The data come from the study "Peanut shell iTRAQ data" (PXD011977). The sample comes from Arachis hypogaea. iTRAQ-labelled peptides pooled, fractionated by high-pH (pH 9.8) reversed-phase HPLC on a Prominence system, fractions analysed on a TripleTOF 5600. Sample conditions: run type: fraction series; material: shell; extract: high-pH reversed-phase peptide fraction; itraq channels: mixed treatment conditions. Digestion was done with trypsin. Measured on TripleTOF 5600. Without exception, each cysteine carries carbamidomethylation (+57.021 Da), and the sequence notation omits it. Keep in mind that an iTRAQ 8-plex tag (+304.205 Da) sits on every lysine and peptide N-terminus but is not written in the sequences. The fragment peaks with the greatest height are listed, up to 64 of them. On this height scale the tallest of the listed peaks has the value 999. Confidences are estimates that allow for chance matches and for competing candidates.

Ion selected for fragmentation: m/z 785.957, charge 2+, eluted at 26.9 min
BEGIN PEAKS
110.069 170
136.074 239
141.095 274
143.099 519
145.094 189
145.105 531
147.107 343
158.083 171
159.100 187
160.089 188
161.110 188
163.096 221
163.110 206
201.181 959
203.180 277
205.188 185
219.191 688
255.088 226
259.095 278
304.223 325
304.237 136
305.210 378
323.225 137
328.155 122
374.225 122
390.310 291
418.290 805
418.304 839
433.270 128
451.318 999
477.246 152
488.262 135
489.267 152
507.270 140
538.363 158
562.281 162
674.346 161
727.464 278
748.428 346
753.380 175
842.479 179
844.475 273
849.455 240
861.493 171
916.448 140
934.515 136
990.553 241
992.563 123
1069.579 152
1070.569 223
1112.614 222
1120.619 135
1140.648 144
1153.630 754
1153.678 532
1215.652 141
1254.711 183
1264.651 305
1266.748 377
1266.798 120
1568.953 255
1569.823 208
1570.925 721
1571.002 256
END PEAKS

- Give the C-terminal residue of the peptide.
  The residue is lysine (K).

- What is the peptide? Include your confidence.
  LPVDDYLK 0.90

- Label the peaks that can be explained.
  m/z 451.318: y1
m/z 727.464: y3
m/z 842.479: y4
m/z 1153.630: y7
m/z 418.290: b1
m/z 844.475: b5
m/z 1120.619: b7
m/z 1570.925: precursor
m/z 136.074: immonium Y
m/z 305.210: cleaved tag

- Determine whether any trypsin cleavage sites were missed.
  No.

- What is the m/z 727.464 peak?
  It is y3 at m/z 727.464: the last 3 residues (YLK), charge 1+.

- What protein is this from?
  Maf-like protein (Ahy_A03g010149, A0A445DLB3), residues 66 to 73 (shared; other genes: 3).

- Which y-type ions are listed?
  y1, y3, y4 and y7.